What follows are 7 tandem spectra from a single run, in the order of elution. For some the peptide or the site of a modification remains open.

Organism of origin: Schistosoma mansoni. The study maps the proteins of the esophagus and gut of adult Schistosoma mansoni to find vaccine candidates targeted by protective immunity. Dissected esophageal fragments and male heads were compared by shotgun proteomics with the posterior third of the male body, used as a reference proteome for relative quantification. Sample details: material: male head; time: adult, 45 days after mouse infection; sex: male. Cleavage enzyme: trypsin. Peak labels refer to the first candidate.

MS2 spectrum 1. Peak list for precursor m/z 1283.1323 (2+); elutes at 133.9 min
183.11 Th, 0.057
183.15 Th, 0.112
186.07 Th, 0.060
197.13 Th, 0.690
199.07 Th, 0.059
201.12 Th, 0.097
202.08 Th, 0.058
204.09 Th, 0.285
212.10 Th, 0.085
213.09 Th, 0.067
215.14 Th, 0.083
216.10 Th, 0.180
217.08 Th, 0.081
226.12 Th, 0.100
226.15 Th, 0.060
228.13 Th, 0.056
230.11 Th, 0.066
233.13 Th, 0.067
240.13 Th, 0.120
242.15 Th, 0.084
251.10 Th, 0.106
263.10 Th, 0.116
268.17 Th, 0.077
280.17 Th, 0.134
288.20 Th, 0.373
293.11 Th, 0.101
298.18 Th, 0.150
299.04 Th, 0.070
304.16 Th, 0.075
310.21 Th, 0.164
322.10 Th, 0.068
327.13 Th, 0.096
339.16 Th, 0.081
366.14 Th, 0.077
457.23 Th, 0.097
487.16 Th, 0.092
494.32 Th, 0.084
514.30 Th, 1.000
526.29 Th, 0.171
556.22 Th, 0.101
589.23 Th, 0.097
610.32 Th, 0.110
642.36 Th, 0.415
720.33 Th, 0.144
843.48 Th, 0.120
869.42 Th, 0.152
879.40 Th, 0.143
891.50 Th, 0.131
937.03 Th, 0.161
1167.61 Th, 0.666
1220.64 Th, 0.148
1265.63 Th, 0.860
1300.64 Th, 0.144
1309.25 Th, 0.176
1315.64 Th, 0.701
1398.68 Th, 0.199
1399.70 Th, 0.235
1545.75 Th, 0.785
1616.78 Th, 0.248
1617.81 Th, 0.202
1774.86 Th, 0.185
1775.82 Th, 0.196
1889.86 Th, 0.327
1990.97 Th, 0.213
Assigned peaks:
288.20 → y2 +IR
514.30 → y4 +PE
642.36 → y5 +Q
1315.64 → y11
201.12 → b2 +VT
298.18 → b3 +P
1398.68 → y12-CH4SO
1545.75 → y13-CH4SO
1616.78 → y14-CH4SO
1774.86 → y16-CH4SO
183.11 → b2-H2O
280.17 → b3-H2O
212.10 → int SAA-H2O
230.11 → int SAA
310.21 → int PVL
1399.70 → y12-CH4SO 13C
Match: VTPVLTDSAAFM(ox)SENTEIQPEIR isolated at M+1 (0.80)

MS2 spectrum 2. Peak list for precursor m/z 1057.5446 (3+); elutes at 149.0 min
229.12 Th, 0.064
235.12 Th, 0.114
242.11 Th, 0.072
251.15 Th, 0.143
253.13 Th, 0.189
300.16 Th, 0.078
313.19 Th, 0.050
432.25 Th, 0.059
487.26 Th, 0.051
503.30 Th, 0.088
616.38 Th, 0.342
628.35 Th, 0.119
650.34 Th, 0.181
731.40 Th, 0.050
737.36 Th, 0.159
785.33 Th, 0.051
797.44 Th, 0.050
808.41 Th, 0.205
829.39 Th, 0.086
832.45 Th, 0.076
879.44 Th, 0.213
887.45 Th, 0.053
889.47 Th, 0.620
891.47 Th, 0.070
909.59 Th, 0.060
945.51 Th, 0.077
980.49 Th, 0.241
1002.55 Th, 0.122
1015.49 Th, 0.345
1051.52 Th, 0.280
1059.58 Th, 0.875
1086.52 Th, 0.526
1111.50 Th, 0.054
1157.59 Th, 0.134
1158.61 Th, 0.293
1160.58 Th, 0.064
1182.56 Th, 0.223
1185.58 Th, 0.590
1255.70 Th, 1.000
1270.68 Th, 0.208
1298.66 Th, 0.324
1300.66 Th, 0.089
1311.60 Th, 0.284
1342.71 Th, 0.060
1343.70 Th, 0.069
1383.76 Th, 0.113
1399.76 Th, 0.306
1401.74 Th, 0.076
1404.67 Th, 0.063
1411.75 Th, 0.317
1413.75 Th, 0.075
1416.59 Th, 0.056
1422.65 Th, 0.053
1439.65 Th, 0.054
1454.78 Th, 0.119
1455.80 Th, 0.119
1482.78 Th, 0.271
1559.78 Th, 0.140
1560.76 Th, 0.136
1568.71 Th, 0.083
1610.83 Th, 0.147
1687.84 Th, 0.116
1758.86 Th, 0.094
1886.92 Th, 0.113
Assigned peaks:
432.25 → y4
503.30 → y5 +A
616.38 → y6 +I
731.40 → y7 +D
832.45 → y8 +T
889.47 → y9 +G
1002.55 → y10 +I
1059.58 → y11 +G
1255.70 → y13 +PV
628.35 → y13++
1342.71 → y14 +S
1399.76 → y15 +G
1559.78 → y16 +C(cam)
1687.84 → y17 +Q
1758.86 → y18 +A
1015.49 → b11
1086.52 → b12 +A
1185.58 → b13 +V
1298.66 → b14 +L
1411.75 → b15 +L
1482.78 → b16 +A
1610.83 → b17 +Q
1160.58 → b25-H2O++
1157.59 → a13
1270.68 → a14
1383.76 → a15
1051.52 → p-NH3+++
229.12 → int DI
242.11 → int GSP
300.16 → int EAV
313.19 → int LAQ
Match: SRLPGGSSSGEAVLLAQC(cam)GSPVGIGTDIAGSIR isolated at M+1 (0.99)
Elemental formula: C132H225N41O47S

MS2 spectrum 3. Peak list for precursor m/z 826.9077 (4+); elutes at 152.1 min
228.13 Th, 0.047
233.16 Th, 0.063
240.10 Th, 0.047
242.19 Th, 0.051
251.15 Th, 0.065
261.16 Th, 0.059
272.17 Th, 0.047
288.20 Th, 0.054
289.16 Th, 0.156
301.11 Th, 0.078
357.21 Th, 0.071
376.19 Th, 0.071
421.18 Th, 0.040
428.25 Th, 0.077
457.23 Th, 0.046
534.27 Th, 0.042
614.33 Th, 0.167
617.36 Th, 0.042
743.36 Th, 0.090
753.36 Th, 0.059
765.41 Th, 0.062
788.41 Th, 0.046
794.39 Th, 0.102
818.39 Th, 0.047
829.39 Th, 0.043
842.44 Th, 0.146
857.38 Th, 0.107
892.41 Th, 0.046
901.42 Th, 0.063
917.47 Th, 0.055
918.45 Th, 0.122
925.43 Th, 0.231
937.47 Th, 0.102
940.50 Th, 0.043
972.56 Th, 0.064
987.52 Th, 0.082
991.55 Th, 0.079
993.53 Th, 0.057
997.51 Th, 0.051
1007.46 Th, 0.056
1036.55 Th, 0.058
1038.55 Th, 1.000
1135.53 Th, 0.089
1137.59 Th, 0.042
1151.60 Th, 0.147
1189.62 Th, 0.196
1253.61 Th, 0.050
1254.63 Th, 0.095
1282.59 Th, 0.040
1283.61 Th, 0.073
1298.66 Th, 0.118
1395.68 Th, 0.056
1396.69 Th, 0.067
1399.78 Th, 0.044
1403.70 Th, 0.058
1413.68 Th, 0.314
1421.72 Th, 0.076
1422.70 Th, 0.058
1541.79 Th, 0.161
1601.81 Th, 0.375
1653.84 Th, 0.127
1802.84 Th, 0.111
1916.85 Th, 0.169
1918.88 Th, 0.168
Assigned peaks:
289.16 → y2 +NR
614.33 → y5 +PID
743.36 → y6 +E
842.44 → y7 +V
1038.55 → y9 +PV
421.18 → b4
534.27 → b5 +L
901.42 → b15++
1916.85 → b16 +D
892.41 → b15-H2O++
Match: DPAHLLYNTHYM(ox)LTDDLHVPVVEPIDNR isolated at M+1 (0.80); DPAHLLYN(deam)THYM(ox)LTDDLHVPVVEPIDNR (0.05)
Protein: Hexokinase (Q26609)
Species: Schistosoma mansoni

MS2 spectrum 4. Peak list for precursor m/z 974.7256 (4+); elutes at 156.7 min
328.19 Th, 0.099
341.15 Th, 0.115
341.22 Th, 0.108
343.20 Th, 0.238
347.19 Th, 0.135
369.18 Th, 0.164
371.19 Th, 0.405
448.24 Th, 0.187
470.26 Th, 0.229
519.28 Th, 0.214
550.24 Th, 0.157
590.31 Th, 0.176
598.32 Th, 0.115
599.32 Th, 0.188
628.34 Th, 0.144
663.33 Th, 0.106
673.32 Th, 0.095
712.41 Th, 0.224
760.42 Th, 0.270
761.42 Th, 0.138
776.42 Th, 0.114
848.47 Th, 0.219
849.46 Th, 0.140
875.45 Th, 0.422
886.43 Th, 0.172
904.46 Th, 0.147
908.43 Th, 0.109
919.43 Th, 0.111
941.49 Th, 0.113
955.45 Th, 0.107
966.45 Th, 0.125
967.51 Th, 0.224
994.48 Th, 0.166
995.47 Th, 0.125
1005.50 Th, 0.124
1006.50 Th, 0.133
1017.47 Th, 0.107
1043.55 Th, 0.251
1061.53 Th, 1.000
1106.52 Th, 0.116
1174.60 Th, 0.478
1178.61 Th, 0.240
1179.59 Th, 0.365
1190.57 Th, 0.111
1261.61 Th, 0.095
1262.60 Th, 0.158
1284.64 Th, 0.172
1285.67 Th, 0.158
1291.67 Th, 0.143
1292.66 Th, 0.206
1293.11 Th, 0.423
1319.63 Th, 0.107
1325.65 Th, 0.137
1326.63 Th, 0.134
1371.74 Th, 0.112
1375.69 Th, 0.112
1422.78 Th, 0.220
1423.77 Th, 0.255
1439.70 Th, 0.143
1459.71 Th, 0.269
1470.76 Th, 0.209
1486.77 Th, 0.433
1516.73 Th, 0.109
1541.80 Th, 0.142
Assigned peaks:
347.19 → y3 +AEK
448.24 → y4 +T
519.28 → y5 +A
590.31 → y6 +A
760.42 → y8 +GL
875.45 → y9 +D
1061.53 → y10 +W
1174.60 → y11 +L
371.19 → b4
470.26 → b5 +V
598.32 → b6 +Q
848.47 → b8 +IH
1459.71 → b14
343.20 → y7-H2O++
908.43 → b17-H2O++
328.19 → int DLV
341.15 → int PQD
341.22 → int LVQ
599.32 → b6 13C
Match: AADLVQIHPQDAEAIC(cam)THQEEINHLWDGLAATAEK isolated at M+1 (0.80); AADLVQIHPQDAEAIC(cam)THQEEIN(deam)HLWDGLAATAEK (0.05)
Protein: Spectrin alpha chain (A0A5K4F8H0)
Species: Schistosoma mansoni

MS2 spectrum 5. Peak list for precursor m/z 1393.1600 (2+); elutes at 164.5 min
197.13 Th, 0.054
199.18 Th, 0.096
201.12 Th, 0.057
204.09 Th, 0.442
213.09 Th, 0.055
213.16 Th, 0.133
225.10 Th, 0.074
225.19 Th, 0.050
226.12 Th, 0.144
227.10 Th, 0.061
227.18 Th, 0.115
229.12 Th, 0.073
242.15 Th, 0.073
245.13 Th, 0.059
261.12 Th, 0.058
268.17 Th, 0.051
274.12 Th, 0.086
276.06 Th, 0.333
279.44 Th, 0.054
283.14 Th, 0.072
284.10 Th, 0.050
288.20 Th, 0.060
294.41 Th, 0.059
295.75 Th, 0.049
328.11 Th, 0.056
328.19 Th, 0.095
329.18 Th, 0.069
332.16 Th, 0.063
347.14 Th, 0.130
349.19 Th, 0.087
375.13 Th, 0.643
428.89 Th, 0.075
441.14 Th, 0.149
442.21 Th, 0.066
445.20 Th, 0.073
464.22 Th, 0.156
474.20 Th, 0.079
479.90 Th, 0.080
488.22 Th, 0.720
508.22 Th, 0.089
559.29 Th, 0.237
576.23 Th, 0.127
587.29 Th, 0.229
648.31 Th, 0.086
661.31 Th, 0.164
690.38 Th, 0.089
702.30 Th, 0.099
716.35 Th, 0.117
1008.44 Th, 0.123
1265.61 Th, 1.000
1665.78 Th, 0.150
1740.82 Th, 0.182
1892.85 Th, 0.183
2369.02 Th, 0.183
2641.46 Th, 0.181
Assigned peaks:
349.19 → y3 +AMK
464.22 → y4 +D
690.38 → y6 +LL
1265.61 → y11
213.16 → b2 +IV
488.22 → b4 +C(cam)D
587.29 → b5 +V
332.16 → y3-NH3
559.29 → y5-H2O
328.19 → int DVI
347.14 → int QAM(ox)
375.13 → int VC(cam)D
474.20 → int VC(cam)DV
576.23 → int PFSED
Match: IVC(cam)DVIQAM(ox)EDTKPFSEDLLDAMK isolated at M+1 (0.85)
Elemental formula: C119H194N28O42S3

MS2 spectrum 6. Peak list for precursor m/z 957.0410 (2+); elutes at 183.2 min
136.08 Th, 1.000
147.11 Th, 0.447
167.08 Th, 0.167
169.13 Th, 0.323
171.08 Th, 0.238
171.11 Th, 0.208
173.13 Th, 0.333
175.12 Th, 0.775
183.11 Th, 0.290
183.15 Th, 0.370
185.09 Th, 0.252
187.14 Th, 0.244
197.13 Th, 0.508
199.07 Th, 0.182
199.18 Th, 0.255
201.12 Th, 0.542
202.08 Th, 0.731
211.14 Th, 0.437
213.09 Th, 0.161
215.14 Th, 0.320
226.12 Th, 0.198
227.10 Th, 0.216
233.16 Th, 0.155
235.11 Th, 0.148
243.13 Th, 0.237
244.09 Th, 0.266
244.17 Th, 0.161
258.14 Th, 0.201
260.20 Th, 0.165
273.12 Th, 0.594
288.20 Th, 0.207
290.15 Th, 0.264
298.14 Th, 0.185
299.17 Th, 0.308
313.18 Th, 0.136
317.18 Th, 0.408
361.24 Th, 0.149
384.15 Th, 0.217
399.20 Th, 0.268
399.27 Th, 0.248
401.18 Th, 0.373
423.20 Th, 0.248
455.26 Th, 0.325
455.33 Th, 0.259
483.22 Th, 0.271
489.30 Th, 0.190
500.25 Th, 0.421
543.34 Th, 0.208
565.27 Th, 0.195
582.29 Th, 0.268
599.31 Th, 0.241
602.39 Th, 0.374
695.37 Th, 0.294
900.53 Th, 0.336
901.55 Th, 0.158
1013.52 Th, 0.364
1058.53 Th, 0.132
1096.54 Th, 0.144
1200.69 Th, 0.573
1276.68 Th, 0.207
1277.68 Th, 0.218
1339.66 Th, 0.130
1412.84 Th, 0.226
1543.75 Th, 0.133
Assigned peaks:
147.11 → y1 +K
260.20 → y2 +L
361.24 → y3 +T
489.30 → y4 +Q
602.39 → y5 +L
1200.69 → y11
1412.84 → y13 +VI
202.08 → b2 +SN
273.12 → b3 +A
401.18 → b4 +Q
500.25 → b5 +V
599.31 → b6 +V
384.15 → b4-NH3
483.22 → b5-NH3
582.29 → b6-NH3
695.37 → b7-NH3
299.17 → int AQV
399.20 → int NVGQ
Match: SNAQVVISNVGQLLQTLK isolated at M+1 (0.99)
Elemental formula: C83H146N24O27

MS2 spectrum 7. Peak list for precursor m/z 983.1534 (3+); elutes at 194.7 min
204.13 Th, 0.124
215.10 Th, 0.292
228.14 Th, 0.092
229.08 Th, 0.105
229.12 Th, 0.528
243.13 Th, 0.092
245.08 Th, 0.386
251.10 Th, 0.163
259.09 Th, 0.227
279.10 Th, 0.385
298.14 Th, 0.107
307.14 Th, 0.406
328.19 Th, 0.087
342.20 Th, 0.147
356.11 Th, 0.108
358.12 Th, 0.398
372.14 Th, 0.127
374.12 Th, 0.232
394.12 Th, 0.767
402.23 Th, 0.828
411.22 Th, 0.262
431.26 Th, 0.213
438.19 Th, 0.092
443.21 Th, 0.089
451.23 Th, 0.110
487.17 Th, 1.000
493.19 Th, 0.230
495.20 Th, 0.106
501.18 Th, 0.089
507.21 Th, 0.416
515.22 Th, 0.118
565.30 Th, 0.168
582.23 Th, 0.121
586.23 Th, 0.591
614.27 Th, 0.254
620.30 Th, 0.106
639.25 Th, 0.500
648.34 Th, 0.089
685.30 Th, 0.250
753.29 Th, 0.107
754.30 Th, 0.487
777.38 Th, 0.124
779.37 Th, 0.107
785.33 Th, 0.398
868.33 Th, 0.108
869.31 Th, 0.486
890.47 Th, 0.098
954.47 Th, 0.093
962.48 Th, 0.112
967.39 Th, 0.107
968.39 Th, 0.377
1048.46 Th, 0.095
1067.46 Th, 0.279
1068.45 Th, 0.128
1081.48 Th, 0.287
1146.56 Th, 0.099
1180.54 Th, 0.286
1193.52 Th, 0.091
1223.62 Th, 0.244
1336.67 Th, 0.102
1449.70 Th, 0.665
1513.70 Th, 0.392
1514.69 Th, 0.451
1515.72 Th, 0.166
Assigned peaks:
204.13 → y2 +GK
402.23 → y4 +PT
565.30 → y5 +Y
1513.70 → y12
215.10 → b2 +VD
493.19 → b4 +YD
648.34 → y6-CH4SO
890.47 → y8-CH4SO
1223.62 → y10-CH4SO
1449.70 → y12-CH4SO
Match: VDYDLIDISLASKPEWFLEM(ox)YPTGK isolated at M+1 (0.90)
Elemental formula: C137H204N28O42S